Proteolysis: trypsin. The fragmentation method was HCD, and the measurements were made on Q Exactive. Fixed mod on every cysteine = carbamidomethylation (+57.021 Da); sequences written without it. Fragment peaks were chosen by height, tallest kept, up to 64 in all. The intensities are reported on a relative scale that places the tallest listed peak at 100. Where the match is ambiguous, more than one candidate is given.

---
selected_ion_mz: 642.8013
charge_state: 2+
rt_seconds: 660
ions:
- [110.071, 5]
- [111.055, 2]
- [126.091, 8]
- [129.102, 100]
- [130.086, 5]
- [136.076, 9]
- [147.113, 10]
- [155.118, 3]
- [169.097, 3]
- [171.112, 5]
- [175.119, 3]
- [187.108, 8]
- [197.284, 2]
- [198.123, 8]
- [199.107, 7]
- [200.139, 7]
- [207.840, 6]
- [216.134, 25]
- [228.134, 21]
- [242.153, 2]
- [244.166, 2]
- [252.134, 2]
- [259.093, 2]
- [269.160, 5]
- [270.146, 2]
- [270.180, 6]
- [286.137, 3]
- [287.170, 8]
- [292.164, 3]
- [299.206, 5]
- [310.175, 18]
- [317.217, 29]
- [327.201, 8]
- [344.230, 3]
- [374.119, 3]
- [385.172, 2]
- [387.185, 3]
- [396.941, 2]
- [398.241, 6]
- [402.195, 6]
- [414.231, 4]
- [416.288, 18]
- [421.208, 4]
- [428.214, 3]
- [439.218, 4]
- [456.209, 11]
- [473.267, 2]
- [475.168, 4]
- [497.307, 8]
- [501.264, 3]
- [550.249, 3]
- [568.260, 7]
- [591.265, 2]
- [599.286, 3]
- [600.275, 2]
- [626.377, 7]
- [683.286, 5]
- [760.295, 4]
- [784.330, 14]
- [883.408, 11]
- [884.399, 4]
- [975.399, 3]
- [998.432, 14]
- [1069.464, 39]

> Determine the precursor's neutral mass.
1283.588 Da [(m/z − 1.00728) × 2].

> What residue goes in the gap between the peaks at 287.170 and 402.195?
The distance between the peaks is 115.025, which fits the residue mass of aspartate (D), 115.027.

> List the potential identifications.
- SKADVTDEEYK: confident

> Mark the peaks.
147.113 [y1], 310.175 [y2], 439.218 [y3], 568.260 [y4], 683.286 [y5], 784.330 [y6], 883.408 [y7], 998.432 [y8], 1069.464 [y9], 599.286 [y10 2+], 216.134 [b2], 287.170 [b3], 402.195 [b4], 501.264 [b5], 129.102 [y1-H2O], 130.086 [y1-NH3], 292.164 [y2-H2O], 421.208 [y3-H2O], 550.249 [y4-H2O], 198.123 [b2-H2O], 199.107 [b2-NH3], 269.160 [b3-H2O], 270.146 [b3-NH3], 385.172 [b4-NH3], 473.267 [a5], 286.137 [internal ADV], 374.119 [internal DEE], 387.185 [internal ADVT], 414.231 [internal KADV], 475.168 [internal TDEE], 136.076 [Y immonium]

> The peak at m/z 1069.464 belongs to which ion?
m/z: 1069.464 | Ion: y9 | Description: the last 9 residues (ADVTDEEYK), charge 1+

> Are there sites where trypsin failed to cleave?
Missed cleavage count: 1; located after K2.